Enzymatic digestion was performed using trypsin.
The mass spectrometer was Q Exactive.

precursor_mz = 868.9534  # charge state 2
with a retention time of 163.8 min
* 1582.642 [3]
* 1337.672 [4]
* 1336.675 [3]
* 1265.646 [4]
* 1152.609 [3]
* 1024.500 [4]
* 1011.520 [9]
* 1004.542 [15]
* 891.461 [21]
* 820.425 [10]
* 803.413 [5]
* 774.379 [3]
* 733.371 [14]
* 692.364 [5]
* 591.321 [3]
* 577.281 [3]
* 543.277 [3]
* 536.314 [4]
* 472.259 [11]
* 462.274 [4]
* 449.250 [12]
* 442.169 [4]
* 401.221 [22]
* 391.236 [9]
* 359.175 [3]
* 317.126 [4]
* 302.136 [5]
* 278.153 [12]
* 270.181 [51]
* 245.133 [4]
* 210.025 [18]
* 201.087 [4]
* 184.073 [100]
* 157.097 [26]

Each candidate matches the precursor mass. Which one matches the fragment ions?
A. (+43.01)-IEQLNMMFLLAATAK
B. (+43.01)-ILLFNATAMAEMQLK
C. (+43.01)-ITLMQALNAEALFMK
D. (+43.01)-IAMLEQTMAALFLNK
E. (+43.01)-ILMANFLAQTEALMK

E

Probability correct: 0.90
Ions assigned: y2+ = 278.15 | y3+ = 391.24 | y4+ = 462.27 | y5+ = 591.32 | y6+ = 692.36 | y7+ = 820.43 | y8+ = 891.46 | y9+ = 1004.54 | y11+ = 1265.65 | b1+ = 157.10 | b2+ = 270.18 | b3+ = 401.22 | b4+ = 472.26 | b6+ = 733.37 | internal EA = 201.09 | internal LM = 245.13 | internal TEA = 302.14 | internal MAN = 317.13